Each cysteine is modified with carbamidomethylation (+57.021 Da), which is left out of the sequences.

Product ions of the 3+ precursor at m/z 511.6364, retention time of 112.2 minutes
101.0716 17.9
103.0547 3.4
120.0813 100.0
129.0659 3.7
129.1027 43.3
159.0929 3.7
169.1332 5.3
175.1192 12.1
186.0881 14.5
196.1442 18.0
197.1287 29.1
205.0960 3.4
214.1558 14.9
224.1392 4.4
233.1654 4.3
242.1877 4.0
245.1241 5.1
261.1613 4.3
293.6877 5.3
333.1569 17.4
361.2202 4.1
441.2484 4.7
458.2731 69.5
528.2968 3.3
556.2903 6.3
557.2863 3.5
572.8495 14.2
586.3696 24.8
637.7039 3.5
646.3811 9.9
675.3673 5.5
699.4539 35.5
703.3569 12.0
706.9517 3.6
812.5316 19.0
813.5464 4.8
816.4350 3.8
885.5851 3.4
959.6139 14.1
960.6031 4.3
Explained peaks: {"y1 +R": 175.12, "y3 +VS": 361.22, "y4 +P": 458.27, "y5 +K": 586.37, "y5++": 293.69, "y6 +L": 699.45, "y7 +L": 812.53, "y8 +F": 959.61, "y10++ +GQ": 572.85, "y11++ +F": 646.38, "y2-NH3": 245.12, "y4-NH3": 441.25, "b2-H2O": 224.14, "b5-H2O": 556.29, "b6-H2O": 703.36, "b7-H2O": 816.44, "a1": 101.07, "a2": 214.16, "int PV-CO": 169.13, "int GQ": 186.09, "int PV": 197.13, "int FG": 205.10, "int LF-CO": 233.17, "int LK": 242.19, "int LF": 261.16, "int FGQ": 333.16, "immonium F": 120.08}
ID: QLFGQFLLKPVSR, 99%
Theoretical neutral mass: 1531.8875 Da | Precursor error: -0.1 ppm | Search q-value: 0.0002 | From protein: Junctional cadherin 5-associated protein (JCAD, Q9P266) | Location: 814-826 | Taxon: Homo sapiens | Precursor neutral mass: 1531.887 Da | Stretches of unproven order: Q1-L2, G4-Q5, V11-S12

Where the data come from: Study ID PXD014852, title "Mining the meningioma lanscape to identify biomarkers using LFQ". Sample origin: Homo sapiens. Sample conditions: material: brain tumor tissue; clinical group: meningioma. Protease used: trypsin. Acquisition: HCD on Q Exactive.